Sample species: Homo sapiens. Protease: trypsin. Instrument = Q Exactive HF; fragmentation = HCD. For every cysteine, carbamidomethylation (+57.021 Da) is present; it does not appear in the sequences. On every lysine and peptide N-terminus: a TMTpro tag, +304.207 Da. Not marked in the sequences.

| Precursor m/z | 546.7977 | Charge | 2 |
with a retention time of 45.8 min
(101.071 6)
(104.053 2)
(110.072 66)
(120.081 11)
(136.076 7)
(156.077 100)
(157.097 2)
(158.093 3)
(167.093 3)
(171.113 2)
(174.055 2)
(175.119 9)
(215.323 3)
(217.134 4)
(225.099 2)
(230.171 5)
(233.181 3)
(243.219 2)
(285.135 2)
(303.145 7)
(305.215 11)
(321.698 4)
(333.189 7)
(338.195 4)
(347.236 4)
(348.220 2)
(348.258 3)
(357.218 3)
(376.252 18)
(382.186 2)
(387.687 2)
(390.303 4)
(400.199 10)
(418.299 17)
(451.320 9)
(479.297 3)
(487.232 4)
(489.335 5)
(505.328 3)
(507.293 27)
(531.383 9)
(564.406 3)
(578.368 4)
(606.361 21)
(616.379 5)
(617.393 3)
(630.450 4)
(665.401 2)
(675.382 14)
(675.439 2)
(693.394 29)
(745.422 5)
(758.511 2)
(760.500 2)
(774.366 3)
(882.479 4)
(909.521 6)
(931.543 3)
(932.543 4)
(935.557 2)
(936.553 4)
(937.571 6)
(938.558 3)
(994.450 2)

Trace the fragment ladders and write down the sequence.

Precursor record: m/z 546.7977 | charge 2+ | neutral mass 1091.581 Da.

Reading the y ions from the C-terminus, with water plus a proton (19.018) as the start:
y1 156.077: +137.059 = H
y2 303.145: +147.068 = F
y3 400.199: +97.054 = P
y4 487.232: +87.033 = S
How far from the last y ion to MH+? 605.36 = an unassigned stretch

b series, N-terminal residue first, counted from a proton (1.007):
b1 376.252: +375.245 = A with the terminal +304.21
b2 507.293: +131.041 = M
b3 606.361: +99.068 = V
b4 693.394: +87.033 = S
From: last b ion; to: whole peptide (MH+ - H2O); difference: 381.18 = an unassigned stretch

AMVSPFH, calculated mass 1091.576 Da, is the peptide that was matched.

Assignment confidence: high, 99%
Assignments:
* 104.053 = M immonium
* 110.072 = H immonium
* 120.081 = F immonium
* 156.077 = y1+
* 285.135 = y2-H2O+
* 303.145 = y2+
* 305.215 = cleaved tag
* 348.258 = a1+
* 376.252 = b1+
* 382.186 = y3-H2O+
* 400.199 = y3+
* 479.297 = a2+
* 487.232 = y4+
* 507.293 = b2+
* 578.368 = a3+
* 606.361 = b3+
* 665.401 = a4+
* 675.382 = b4-H2O+
* 693.394 = b4+